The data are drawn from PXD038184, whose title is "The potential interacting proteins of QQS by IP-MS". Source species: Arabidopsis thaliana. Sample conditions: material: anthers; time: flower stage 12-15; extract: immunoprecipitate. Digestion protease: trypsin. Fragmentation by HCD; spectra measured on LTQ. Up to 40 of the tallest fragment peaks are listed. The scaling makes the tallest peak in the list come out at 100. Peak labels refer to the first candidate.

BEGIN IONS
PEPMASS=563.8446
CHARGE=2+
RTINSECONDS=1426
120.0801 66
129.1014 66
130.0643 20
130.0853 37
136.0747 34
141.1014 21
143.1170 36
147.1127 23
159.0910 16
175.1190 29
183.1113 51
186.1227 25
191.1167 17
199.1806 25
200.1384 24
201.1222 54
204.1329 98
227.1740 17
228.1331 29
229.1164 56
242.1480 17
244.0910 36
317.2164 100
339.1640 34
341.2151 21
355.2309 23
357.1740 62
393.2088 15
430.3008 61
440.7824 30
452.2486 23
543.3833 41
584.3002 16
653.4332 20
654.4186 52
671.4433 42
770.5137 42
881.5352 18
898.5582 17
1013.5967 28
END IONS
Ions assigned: 129.1014 = y1-H2O, 130.0853 = y1-NH3, 147.1127 = y1, 186.1227 = y2-H2O, 199.1806 = int(LL-CO), 200.1384 = int(QV-CO), 201.1222 = a2, 204.1329 = y2, 227.1740 = int(LL), 228.1331 = int(QV), 229.1164 = b2, 242.1480 = int(LQ), 317.2164 = y3, 339.1640 = b3-H2O, 341.2151 = int(QVL), 357.1740 = b3, 430.3008 = y4, 543.3833 = y5, 584.3002 = b5, 770.5137 = y7, 881.5352 = y8-NH3, 898.5582 = y8
ID: DLQQVLLIGK (0.60); DLQVQLLIGK (0.40)
The order of two neighbouring residues is in doubt.
Measured neutral mass: 1125.675 Da